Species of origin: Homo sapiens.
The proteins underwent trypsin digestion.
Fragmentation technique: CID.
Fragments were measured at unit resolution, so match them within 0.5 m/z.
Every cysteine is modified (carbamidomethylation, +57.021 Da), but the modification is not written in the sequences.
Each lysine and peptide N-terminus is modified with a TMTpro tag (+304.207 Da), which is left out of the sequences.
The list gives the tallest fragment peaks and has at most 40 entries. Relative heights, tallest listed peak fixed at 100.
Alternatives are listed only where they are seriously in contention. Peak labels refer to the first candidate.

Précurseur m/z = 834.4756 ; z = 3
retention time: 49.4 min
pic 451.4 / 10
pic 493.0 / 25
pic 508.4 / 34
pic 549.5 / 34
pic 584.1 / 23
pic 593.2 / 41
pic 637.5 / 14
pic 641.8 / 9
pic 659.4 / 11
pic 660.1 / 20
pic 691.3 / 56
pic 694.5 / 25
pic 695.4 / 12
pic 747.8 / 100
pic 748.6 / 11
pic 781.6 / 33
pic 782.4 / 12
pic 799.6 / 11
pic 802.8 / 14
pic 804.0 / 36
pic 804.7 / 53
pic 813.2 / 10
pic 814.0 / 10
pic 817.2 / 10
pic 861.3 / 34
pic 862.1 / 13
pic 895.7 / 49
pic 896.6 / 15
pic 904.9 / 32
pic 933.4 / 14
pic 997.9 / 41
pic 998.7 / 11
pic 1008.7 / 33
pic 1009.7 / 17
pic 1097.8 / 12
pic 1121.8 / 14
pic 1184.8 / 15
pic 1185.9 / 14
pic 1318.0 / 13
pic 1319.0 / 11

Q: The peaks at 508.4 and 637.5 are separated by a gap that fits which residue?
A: Observed difference: 129.1. Matching residue: glutamate (E). Residue mass: 129.0.

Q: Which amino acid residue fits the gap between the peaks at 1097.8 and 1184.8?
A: They sit 87.0 apart, and that matches serine (S) (residue mass 87.0).

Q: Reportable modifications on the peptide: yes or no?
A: The answer is no.

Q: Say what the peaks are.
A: 747.8 = b13^2, 691.3 = b12^2, 895.7 = y6, 593.2 = b10^2, 997.9 = b18^2, 804.0 = b14^2, 861.3 = b15^2, 508.4 = y2, 549.5 = b9^2, 781.6 = y5, 1008.7 = y7, 904.9 = b16^2, 493.0 = b8^2, 694.5 = y4, 584.1 = b10-H2O^2, 1009.7 = y7 M+1, 896.6 = y6 M+1, 1184.8 = b10, 933.4 = b17^2, 637.5 = y3, 1185.9 = b10 M+1, 1121.8 = y8, 1318.0 = y10, 782.4 = y5 M+1, 1097.8 = b9, 695.4 = y4 M+1, 659.4 = y10^2, 799.6 = b5, 1319.0 = y10 M+1, 451.4 = y1, 641.8 = b11^2

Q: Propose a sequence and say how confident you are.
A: AHQGTGAGISPVILNSGEGK (prob. 99%)

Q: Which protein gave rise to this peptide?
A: mRNA-decapping enzyme 1B (DCP1B, Q8IZD4), residues 138 to 157.

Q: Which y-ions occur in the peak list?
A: y1, y2, y3, y4, y5, y6, y7, y8 and y10.

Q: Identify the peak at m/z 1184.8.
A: m/z 1184.8 is assigned as b10, that is, the first 10 residues (AHQGTGAGIS), charge 1+.